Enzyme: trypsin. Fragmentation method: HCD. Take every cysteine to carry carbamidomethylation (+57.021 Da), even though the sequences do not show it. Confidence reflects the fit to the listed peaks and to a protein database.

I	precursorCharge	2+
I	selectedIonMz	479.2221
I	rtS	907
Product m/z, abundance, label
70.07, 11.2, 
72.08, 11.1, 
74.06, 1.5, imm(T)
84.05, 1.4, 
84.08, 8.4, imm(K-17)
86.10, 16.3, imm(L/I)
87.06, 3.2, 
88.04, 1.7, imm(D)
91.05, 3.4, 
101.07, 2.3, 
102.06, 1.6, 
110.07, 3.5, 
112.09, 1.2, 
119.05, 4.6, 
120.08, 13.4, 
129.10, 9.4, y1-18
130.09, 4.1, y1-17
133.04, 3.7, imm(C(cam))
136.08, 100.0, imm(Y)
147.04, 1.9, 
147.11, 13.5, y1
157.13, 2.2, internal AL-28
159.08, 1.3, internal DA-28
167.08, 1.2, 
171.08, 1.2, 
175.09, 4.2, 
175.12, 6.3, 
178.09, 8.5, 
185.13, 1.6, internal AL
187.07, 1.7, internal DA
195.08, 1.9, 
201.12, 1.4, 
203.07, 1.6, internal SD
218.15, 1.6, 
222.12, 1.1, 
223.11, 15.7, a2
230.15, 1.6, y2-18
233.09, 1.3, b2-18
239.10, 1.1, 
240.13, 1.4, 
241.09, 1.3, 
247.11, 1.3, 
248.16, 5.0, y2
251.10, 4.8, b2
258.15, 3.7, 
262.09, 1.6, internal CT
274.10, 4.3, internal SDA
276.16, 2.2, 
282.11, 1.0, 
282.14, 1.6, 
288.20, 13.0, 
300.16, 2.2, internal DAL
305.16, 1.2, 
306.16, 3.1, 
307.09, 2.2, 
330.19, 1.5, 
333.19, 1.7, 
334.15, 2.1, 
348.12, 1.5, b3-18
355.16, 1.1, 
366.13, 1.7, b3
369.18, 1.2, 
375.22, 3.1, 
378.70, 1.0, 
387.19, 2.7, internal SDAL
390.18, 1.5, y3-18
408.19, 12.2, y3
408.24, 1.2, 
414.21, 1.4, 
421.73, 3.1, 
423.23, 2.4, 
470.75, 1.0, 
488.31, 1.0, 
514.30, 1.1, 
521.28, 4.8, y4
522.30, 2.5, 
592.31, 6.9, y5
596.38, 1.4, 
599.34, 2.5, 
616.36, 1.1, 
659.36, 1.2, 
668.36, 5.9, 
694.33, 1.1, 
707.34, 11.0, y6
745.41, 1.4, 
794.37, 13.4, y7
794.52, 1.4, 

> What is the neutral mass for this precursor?
First m/z − 1.00728, then × 2: 956.430 Da.

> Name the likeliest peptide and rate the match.
YSDALCTK
Estimated confidence: 99%

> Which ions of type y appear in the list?
y1, y2, y3, y4, y5, y6 and y7.

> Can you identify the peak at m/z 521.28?
The peak at m/z 521.28 comes from y4, that is, the last 4 residues (LCTK), charge 1+.